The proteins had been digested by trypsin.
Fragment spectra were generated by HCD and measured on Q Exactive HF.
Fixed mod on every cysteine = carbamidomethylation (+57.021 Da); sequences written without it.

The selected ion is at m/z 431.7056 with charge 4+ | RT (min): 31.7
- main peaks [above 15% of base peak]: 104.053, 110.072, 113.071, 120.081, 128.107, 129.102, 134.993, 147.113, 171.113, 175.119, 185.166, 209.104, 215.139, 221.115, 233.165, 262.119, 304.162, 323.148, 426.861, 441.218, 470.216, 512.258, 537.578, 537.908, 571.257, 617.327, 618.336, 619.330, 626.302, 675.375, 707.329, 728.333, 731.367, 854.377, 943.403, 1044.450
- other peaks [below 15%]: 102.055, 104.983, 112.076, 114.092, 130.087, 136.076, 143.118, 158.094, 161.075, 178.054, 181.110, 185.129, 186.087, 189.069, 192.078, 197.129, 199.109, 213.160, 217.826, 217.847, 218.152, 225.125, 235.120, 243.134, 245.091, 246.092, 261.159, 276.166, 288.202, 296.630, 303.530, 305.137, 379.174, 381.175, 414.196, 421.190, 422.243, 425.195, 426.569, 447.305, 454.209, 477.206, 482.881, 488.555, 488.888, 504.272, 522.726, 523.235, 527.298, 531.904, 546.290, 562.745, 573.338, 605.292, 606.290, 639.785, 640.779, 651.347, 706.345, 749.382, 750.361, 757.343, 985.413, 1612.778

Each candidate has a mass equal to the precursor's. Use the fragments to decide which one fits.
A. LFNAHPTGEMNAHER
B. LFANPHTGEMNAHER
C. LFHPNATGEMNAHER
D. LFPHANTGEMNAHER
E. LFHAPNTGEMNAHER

A (LFNAHPTGEMNAHER). Ion types: b and y; matched: 18 for A, 16 for B, 14 for C, 14 for D and 14 for E.

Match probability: 99%
Fragment matches:
175.119 y1
304.162 y2
441.218 y3
221.115 y3 2+
512.258 y4
626.302 y5
757.343 y6
379.174 y6 2+
943.403 y8
1044.450 y9
522.726 y9 2+
571.257 y10 2+
381.175 y10 3+
639.785 y11 2+
426.861 y11 3+
488.555 y13 3+
537.578 y14 3+
261.159 b2
158.094 y1-NH3
305.137 y5-NH3 2+
562.745 y10-NH3 2+
233.165 a2
323.148 internal-NAH
470.216 internal-FNAH
102.055 immonium E
104.053 immonium M
110.072 immonium H
120.081 immonium F
488.888 y13 3+ isotope
537.908 y14 3+ isotope